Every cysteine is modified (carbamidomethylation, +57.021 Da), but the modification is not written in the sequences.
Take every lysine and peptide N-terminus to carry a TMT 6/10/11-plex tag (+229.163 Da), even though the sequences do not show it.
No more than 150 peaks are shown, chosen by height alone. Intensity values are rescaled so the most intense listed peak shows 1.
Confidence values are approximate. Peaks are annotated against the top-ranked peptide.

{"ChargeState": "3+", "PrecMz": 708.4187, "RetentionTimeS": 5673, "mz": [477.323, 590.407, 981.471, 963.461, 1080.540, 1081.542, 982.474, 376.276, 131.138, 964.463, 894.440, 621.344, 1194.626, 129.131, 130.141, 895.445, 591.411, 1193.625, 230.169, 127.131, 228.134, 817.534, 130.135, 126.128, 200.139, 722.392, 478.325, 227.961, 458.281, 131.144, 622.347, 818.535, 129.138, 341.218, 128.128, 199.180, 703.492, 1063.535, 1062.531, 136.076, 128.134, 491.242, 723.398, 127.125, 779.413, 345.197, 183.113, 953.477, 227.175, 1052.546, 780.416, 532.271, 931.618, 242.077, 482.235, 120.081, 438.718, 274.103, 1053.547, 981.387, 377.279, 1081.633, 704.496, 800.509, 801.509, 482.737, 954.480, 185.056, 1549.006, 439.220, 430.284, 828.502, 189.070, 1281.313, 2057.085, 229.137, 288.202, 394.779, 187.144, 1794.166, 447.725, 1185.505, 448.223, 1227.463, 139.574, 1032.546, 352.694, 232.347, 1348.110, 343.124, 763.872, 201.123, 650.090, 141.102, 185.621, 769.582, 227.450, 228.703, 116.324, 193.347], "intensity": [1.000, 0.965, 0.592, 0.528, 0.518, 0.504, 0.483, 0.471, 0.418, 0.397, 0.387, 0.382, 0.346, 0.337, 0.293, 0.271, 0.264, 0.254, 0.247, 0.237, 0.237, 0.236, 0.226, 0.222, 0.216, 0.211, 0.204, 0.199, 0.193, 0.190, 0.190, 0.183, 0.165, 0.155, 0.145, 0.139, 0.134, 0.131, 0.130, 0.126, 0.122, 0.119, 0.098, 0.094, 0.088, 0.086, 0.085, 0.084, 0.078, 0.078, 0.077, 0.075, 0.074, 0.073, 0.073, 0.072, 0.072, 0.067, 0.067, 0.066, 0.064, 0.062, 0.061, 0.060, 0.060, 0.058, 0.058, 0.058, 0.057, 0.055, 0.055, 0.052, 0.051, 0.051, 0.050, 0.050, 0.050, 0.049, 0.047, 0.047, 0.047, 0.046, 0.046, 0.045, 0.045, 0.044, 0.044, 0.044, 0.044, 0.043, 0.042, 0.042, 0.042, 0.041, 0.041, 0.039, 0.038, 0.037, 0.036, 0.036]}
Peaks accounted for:
376.276: y1
477.323: y2
590.407: y3
703.492: y4
817.534: y5
345.197: b1
458.281: b2
621.344: b3
722.392: b4
779.413: b5
894.440: b6
981.471: b7
1080.540: b8
1193.625: b9
800.509: y5-NH3
963.461: b7-H2O
1062.531: b8-H2O
430.284: a2
953.477: a7
1052.546: a8
199.180: int(LI-CO)
200.139: int(IN-CO)
227.175: int(LI)
228.134: int(IN)
274.103: int(TGD)
341.218: int(LIN)
136.076: imm Y
230.169: tag ion
126.128: tag reporter
127.125: tag reporter
127.131: tag reporter
128.128: tag reporter
128.134: tag reporter
129.131: tag reporter
129.138: tag reporter
130.135: tag reporter
130.141: tag reporter
131.138: tag reporter
131.144: tag reporter
229.137: int(IN) isotope
377.279: y1 isotope
478.325: y2 isotope
591.411: y3 isotope
622.347: b3 isotope
704.496: y4 isotope
723.398: b4 isotope
780.416: b5 isotope
801.509: y5-NH3 isotope
818.535: y5 isotope
895.445: b6 isotope
954.480: a7 isotope
964.463: b7-H2O isotope
982.474: b7 isotope
1053.547: a8 isotope
1063.535: b8-H2O isotope
1081.542: b8 isotope
1194.626: b9 isotope
Candidate: DIYTGDSVLINIITK
Confidence: secure
Alternatives: n/a
PTMs: only the fixed ones | Elemental formula: C91[13C]8H165N19[15N]2O29 | Monoisotopic mass: 2122.2291 Da | Error: +2.4 ppm | Matched intensity: 85% | Backbone bonds with an ion: 14 of 14 | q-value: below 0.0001 | Protein's organism: Drosophila melanogaster

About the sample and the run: Source organism: Drosophila melanogaster. Experimental condition: material: embryos; time: 18-24 h after egg laying; extract: anti-HA immunoprecipitation; mixed conditions: BRWD3-HA IP and Oregon-R control IP, 3 replicates each. Digestion protease: trypsin. How were the spectra acquired? On Orbitrap Fusion, using HCD.